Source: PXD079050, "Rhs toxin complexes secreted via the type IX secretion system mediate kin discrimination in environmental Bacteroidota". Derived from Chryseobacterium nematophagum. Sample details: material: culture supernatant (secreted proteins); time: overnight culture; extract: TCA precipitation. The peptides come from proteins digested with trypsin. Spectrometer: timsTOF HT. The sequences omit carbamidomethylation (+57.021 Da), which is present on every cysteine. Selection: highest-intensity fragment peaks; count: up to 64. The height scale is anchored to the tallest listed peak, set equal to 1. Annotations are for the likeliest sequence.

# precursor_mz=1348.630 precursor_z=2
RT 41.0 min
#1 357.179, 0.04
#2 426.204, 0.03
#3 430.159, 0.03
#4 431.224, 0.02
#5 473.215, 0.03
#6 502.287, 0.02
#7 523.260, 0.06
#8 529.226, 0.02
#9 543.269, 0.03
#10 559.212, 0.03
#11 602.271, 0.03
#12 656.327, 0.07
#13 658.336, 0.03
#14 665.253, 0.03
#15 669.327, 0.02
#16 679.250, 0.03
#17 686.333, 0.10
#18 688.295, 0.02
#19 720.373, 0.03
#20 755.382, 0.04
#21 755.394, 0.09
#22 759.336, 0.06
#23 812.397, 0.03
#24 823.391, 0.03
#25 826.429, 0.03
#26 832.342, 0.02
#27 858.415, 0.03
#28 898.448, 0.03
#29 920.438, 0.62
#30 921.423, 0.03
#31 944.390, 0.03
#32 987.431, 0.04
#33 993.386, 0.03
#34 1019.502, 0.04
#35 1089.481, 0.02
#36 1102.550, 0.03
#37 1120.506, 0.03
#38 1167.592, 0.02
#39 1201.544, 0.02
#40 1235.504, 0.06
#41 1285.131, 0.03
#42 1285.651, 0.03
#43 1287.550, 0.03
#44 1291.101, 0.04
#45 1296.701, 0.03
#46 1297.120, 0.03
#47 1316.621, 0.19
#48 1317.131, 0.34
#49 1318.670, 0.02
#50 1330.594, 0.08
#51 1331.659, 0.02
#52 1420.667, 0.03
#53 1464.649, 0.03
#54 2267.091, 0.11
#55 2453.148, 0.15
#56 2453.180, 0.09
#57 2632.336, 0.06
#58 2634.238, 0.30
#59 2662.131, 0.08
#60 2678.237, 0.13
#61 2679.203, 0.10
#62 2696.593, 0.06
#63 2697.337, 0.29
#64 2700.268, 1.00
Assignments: 523.260 y4; 686.333 y5; 823.391 y6; 920.438 y7; 1019.502 y8; 2267.091 y20; 2453.148 y22; 430.159 b5; 656.327 b7; 755.394 b8; 826.429 b9; 1330.594 b14; 1316.621 p-64^2; 1317.131 p-64^2+i
Proposed sequence: AGDADIIVAGGM(ox)ENM(ox)SLVPHYYNAR, probability 0.90
Intensity explained: 37% | Bond coverage: 11 of 24 | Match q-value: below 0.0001 | Order not fixed by the main ion series: A1-D3, A4-D5, G10-N14, M15-L17, Y22-R25